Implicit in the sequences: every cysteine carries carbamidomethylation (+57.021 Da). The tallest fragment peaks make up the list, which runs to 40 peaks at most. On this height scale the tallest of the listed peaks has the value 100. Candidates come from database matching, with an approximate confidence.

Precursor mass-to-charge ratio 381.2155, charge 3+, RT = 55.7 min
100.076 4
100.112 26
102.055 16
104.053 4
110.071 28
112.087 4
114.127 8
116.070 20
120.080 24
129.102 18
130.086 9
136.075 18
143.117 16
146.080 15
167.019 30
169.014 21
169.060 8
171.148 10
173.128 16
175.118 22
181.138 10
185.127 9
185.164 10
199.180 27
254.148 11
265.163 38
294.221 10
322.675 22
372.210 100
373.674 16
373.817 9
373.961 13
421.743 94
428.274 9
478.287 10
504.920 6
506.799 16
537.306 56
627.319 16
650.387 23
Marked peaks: 175.118 y_1 +R, 265.163 y_4²⁺ +RPT, 322.675 y_5²⁺ +D, 372.210 y_6²⁺ +V, 421.743 y_7²⁺ +V, 478.287 y_8²⁺ +I, 506.799 y_9²⁺ +G, 627.319 y_5-NH3, 169.060 b_2-H2O, 102.055 a_1, 112.087 immonium R-NH3
Putative IDs:
#1 EGIVVDRPTR: very strong
Share of listed intensity explained: 42%
Observed mass: 1140.625 Da

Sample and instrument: Origin (species): Homo sapiens. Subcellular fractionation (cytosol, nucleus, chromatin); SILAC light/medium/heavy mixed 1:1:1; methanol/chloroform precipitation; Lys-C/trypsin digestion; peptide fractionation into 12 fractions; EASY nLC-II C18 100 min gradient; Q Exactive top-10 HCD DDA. The sample was digested using trypsin. Fragment ions were generated by HCD.